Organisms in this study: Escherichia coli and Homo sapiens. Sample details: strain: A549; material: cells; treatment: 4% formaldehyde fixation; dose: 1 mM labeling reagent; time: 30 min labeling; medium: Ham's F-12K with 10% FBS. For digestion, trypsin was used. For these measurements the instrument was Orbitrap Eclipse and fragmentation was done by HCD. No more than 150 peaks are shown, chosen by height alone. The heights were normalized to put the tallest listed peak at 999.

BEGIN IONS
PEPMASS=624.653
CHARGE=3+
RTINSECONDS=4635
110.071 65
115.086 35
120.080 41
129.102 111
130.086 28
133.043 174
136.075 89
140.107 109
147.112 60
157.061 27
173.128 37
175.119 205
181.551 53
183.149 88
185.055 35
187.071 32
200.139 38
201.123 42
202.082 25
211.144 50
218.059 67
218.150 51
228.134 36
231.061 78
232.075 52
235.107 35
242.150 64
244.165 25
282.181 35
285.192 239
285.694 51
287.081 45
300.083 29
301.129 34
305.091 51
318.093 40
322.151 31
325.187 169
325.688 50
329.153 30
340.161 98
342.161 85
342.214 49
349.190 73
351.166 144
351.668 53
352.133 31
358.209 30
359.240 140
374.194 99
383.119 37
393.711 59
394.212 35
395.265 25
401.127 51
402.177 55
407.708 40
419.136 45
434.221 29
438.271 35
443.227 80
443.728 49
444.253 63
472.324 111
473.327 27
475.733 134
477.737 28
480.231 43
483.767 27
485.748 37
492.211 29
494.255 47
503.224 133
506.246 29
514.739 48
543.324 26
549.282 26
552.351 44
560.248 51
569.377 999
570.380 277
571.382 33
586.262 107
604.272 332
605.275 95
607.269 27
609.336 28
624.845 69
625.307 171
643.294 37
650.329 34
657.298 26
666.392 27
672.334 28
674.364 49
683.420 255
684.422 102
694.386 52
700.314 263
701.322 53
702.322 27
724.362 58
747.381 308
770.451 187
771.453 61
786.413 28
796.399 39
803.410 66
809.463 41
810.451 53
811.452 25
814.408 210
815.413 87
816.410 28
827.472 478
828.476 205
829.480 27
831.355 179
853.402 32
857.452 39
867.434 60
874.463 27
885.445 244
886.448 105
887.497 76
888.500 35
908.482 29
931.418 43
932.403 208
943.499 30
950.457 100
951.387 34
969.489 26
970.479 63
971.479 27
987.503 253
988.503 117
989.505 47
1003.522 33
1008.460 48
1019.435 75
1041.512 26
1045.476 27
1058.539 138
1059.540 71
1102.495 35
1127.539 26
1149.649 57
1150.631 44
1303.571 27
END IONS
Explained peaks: 175.119 y1, 359.240 y2, 472.324 y3, 569.377 y4, 285.192 y4²⁺, 683.420 y5, 342.214 y5²⁺, 770.451 y6, 827.472 y7, 987.503 y8, 494.255 y8²⁺, 1058.539 y9, 340.161 b3, 503.224 b4, 604.272 b5, 351.166 b6²⁺, 814.408 b7, 407.708 b7²⁺, 885.445 b8, 443.227 b8²⁺, 1045.476 b9, 1102.495 b10, 1303.571 b12, 552.351 y4-NH3, 666.392 y5-NH3, 809.463 y7-H2O, 810.451 y7-NH3, 969.489 y8-H2O, 970.479 y8-NH3, 1041.512 y9-NH3, 322.151 b3-H2O, 586.262 b5-H2O, 342.161 b6-H2O²⁺, 796.399 b7-H2O, 867.434 b8-H2O, 434.221 b8-H2O²⁺, 786.413 a7, 857.452 a8, 183.149 internal PL-CO, 202.082 internal SN, 211.144 internal PL, 218.059 internal C(+57.02)G, 232.075 internal AC(+57.02), 282.181 internal PLA, 287.081 internal C(+57.02)GS-H2O, 301.129 internal HY, 305.091 internal C(+57.02)GS, 325.187 internal NPL, 395.265 internal PLK(+56.03), 402.177 internal THY, 419.136 internal C(+57.02)GSN, 110.071 imm H, 133.043 imm C(cam), 136.075 imm Y, 285.694 y4²⁺ 13C, 351.668 b6²⁺ 13C, 443.728 b8²⁺ 13C, 473.327 y3 13C, 570.380 y4 13C, 571.382 y4 13C2, 605.275 b5 13C, 684.422 y5 13C, 771.453 y6 13C, 811.452 y7-NH3 13C, 815.413 b7 13C, 816.410 b7 13C2, 828.476 y7 13C, 829.480 y7 13C2, 886.448 b8 13C, 971.479 y8-NH3 13C, 988.503 y8 13C, 989.505 y8 13C2, 1059.540 y9 13C
Shortlist: {"TTHYTPLAC(+57.02)GSNPLK(+56.03)R": "very likely"}
Modifications: carbamidomethylation on C9 and propionylation on K15
Protein match: H/ACA ribonucleoprotein complex subunit DKC1 (DKC1, O60832)
Position in protein: 66-81
Species: Homo sapiens
Observed mass: 1870.937 Da